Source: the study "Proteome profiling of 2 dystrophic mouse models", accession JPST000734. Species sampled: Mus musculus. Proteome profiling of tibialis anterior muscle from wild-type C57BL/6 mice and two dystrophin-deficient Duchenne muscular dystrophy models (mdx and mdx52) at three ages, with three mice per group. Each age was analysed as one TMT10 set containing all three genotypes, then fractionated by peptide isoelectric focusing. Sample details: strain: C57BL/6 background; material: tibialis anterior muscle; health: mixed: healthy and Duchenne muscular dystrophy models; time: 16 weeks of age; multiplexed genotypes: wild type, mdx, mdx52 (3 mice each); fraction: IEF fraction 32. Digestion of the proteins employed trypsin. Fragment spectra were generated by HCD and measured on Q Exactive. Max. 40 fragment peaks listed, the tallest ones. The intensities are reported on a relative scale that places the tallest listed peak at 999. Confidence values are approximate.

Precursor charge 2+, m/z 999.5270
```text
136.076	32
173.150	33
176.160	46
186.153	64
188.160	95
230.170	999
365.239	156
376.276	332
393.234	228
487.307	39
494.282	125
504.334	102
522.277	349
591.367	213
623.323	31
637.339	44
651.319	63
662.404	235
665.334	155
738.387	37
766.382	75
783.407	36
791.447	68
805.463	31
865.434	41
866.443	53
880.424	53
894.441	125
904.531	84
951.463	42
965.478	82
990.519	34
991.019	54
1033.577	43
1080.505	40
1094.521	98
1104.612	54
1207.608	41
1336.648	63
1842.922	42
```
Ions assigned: 376.276 -> y1 +K(tmt), 504.334 -> y2 +Q, 591.367 -> y3 +S, 662.404 -> y4 +A, 791.447 -> y5 +E, 904.531 -> y6 +L, 1033.577 -> y7 +E, 1104.612 -> y8 +A, 393.234 -> b1 +(tmt)-Y, 522.277 -> b2 +E, 665.334 -> b3 +E(me), 766.382 -> b4 +T, 894.441 -> b5 +Q, 965.478 -> b6 +A, 1094.521 -> b7 +E, 1207.608 -> b8 +L, 1336.648 -> b9 +E, 487.307 -> y2-NH3, 365.239 -> a1, 494.282 -> a2, 637.339 -> a3, 738.387 -> a4, 866.443 -> a5, 990.519 -> p-H2O 2+, 991.019 -> p-NH3 2+, 136.076 -> Imm-Y, 230.170 -> cleaved tag
Top hit: (tmt)-YEE(me)TQAELEASQK(tmt) (0.90)
Mods: a TMT 6/10/11-plex tag on the N-terminus, methylation on E3 and a TMT 6/10/11-plex tag on K13
Elemental formula: C81[13C]8H142N18[15N]2O31
Theoretical neutral mass: 1997.0359 Da
Precursor mass error: +1.8 ppm
Matched intensity: 86%
Bond coverage: 12 of 12
Protein: Myosin-4 (Myh4, Q5SX39)
Residues: 1464-1476
Organism: Mus musculus
Measured neutral mass: 1997.039 Da
Residues whose order the peaks leave open: none